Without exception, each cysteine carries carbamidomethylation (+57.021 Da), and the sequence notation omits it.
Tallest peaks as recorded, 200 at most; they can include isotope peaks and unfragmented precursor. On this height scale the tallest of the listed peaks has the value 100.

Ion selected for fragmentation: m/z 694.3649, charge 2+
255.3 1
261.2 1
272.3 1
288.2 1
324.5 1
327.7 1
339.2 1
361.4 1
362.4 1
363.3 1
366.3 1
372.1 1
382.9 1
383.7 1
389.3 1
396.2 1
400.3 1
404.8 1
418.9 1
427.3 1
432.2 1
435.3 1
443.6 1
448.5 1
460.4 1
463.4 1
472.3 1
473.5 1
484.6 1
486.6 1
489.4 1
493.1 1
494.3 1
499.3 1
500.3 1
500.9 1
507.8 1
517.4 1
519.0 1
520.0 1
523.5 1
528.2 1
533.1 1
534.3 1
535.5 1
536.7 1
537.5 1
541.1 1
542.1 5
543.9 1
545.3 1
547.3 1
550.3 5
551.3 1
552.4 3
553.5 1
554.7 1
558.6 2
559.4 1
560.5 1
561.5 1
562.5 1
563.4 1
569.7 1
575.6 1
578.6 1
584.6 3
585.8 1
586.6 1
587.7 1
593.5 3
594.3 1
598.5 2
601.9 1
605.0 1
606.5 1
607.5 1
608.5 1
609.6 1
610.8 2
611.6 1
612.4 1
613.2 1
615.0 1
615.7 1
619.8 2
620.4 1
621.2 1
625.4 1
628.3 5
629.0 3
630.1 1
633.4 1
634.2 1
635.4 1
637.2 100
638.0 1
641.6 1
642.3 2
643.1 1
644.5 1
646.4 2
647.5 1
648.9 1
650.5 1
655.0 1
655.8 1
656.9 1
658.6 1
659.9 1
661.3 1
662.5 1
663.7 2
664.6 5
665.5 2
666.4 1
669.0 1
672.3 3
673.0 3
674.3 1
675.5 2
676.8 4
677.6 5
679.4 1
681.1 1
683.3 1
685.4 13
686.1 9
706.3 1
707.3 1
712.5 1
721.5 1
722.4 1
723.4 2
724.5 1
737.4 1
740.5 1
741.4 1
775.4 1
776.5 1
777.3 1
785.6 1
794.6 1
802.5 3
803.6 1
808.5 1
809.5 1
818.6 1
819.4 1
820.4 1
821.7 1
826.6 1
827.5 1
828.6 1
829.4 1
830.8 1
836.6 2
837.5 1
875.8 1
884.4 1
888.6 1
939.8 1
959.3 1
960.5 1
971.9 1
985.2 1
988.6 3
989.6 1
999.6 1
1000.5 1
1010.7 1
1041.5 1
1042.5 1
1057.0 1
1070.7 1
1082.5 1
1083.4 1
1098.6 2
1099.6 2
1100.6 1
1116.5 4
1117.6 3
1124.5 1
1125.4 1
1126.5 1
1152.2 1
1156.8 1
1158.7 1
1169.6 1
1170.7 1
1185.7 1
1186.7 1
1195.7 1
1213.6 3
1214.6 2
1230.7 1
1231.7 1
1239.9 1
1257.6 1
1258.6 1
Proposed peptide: DRQWHIYTLR
Estimated probability: 0.99
Also possible: n/a
PTMs: none
Intensity explained: 46%
Bonds covered: 5 of 9
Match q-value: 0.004
Species: Oryza sativa
Residues the ladder does not order: R2-Q3, H5-I6, Y7-L9
Identified fragments: y9++ = 637.2; precursor-H2O++ = 685.4; y6 = 802.5; b9 = 1213.6; y7 = 988.6; y4 = 552.4; b6 = 836.6; y8-H2O = 1098.6; b9 13C = 1214.6; y8-H2O 13C = 1099.6; y7 13C = 989.6; y6 13C = 803.6; b6 13C = 837.5; y4 13C = 553.5

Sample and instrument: Sample from Oryza sativa. Tryptic digests of cultured rice cell proteins, optionally fractionated by SCX or IEF; nanoLC-MS/MS on an LTQ Orbitrap hybrid ion trap-orbitrap. Recorded for this sample: material: undifferentiated cultured cells; extract: tryptic digest. The sample was digested using trypsin. Measurements were performed with LTQ Orbitrap as the instrument. Expect fragment mass errors of up to 0.5 m/z.